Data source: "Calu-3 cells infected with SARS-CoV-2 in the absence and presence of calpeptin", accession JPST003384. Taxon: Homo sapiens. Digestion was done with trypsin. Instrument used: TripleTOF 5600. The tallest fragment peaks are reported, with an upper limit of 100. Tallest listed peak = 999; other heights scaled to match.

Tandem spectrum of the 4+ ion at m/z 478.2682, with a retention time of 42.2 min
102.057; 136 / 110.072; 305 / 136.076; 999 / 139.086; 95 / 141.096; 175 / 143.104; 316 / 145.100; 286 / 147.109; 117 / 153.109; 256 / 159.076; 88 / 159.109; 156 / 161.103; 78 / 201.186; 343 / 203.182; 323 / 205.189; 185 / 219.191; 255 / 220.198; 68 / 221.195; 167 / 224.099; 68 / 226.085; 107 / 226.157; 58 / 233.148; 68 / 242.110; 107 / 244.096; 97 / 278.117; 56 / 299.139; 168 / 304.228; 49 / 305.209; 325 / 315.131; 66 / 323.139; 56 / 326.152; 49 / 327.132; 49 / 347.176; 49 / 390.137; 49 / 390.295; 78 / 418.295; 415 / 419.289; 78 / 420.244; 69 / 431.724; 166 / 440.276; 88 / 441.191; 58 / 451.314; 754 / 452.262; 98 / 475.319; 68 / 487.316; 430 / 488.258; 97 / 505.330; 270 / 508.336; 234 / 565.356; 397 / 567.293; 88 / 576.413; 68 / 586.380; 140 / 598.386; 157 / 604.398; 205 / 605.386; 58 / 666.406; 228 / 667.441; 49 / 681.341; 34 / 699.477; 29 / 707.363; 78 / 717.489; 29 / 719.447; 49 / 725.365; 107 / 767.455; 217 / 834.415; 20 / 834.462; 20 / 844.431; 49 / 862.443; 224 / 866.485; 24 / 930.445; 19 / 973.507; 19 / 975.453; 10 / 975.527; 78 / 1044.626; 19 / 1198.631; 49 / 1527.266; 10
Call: [iTRAQ8plex]-ISVYYNEATGGK[iTRAQ8plex] [99%]
PTMs: an iTRAQ 8-plex tag on the N-terminus and an iTRAQ 8-plex tag on K12; Chemical formula: C72[13C]14H136N20[15N]2O26; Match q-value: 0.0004; Stretches of unproven order: Y5-N6, E7-A8
Matched peaks: 451.314 = y1, 508.336 = y2, 565.356 = y3, 666.406 = y4, 866.485 = y6, 418.295 = b1, 505.330 = b2, 604.398 = b3, 767.455 = b4, 719.447 = y5-H2O, 487.316 = b2-H2O, 586.380 = b3-H2O, 390.295 = a1, 159.076 = internal TG, 299.139 = internal YY-CO, 315.131 = internal NEA, 327.132 = internal YY, 136.076 = immonium Y, 305.209 = whole tag